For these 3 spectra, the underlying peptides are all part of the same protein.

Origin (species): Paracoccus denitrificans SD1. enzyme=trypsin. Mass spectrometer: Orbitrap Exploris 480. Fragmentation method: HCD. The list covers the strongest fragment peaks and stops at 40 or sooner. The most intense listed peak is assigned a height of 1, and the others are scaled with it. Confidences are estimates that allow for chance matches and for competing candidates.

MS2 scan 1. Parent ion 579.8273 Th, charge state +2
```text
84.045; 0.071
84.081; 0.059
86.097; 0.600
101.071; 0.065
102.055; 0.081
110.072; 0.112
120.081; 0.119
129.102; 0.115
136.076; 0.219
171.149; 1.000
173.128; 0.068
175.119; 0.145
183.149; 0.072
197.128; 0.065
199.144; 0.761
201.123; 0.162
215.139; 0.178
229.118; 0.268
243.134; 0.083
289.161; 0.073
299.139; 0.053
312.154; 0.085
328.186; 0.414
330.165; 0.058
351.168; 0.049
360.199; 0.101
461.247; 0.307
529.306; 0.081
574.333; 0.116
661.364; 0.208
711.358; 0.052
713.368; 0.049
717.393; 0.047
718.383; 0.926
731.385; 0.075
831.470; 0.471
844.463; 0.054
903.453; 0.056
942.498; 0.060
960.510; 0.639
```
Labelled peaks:
m/z 84.05: imm. E-H2O
m/z 86.10: imm. L/I
m/z 102.06: imm. E
m/z 171.15: a2
m/z 173.13: int SI-CO
m/z 175.12: y1
m/z 197.13: int IT-H2O
m/z 199.14: b2
m/z 201.12: int SI
m/z 215.14: int IT
m/z 229.12: int VE
m/z 243.13: int EL
m/z 289.16: y3
m/z 328.19: b3
m/z 360.20: y4
m/z 461.25: y5
m/z 574.33: y6
m/z 661.36: y7
m/z 718.38: y8
m/z 831.47: y9
m/z 942.50: y10-H2O
m/z 960.51: y10
Putative peptide: VVELGSITAGGR - 99%

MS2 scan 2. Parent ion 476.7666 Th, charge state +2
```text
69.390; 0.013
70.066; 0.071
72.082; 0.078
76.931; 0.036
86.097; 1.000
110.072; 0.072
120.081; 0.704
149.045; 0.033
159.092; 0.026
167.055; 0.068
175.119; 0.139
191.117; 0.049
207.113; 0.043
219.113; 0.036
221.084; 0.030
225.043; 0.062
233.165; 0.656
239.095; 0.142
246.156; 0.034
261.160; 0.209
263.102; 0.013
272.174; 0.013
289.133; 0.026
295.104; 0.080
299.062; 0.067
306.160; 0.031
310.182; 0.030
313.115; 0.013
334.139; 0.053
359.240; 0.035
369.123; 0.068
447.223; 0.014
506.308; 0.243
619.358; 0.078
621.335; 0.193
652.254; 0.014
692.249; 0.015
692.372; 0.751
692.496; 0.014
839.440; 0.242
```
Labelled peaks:
m/z 86.10: imm. L/I
m/z 120.08: imm. F
m/z 175.12: y1
m/z 191.12: int FA-CO
m/z 219.11: int FA
m/z 233.17: a2
m/z 246.16: y2
m/z 261.16: b2
m/z 263.10: int DF
m/z 334.14: int FAD
m/z 359.24: y3
m/z 447.22: b4
m/z 506.31: y4
m/z 621.34: y5
m/z 692.37: y6
m/z 839.44: y7
Putative peptide: LFADFIAR - 99%

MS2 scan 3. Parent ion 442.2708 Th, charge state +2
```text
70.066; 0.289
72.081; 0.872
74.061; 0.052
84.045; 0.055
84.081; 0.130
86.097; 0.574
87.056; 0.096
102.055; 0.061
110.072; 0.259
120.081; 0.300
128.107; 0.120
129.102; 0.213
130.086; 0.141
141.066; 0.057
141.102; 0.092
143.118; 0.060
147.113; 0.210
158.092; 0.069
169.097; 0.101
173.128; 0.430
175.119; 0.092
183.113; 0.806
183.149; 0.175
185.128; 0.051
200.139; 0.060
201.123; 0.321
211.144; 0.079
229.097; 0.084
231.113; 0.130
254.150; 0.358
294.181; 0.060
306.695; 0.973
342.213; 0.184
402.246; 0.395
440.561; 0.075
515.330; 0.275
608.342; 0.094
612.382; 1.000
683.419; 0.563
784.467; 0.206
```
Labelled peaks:
m/z 70.07: imm. P
m/z 72.08: imm. V
m/z 74.06: imm. T
m/z 86.10: imm. L/I
m/z 141.10: int AP-CO
m/z 158.09: y1-NH3
m/z 169.10: int AP
m/z 173.13: a2
m/z 175.12: y1
m/z 183.11: b2-H2O
m/z 183.15: int PL-CO
m/z 201.12: b2
m/z 211.14: int PL
m/z 254.15: b3-H2O
m/z 306.70: y6 2+
m/z 342.21: y7 2+
m/z 402.25: y4
m/z 515.33: y5
m/z 612.38: y6
m/z 683.42: y7
m/z 784.47: y8
Putative peptide: VTAPLGLGR - 99%

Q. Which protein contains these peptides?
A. Transcriptional regulator, LysR family (Pden_4256, A1B9X6).

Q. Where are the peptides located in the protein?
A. VVELGSITAGGR (13-24), VTAPLGLGR (96-104), LFADFIAR (284-291).

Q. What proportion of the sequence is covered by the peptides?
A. 10% of the protein: 29 of 298 residues.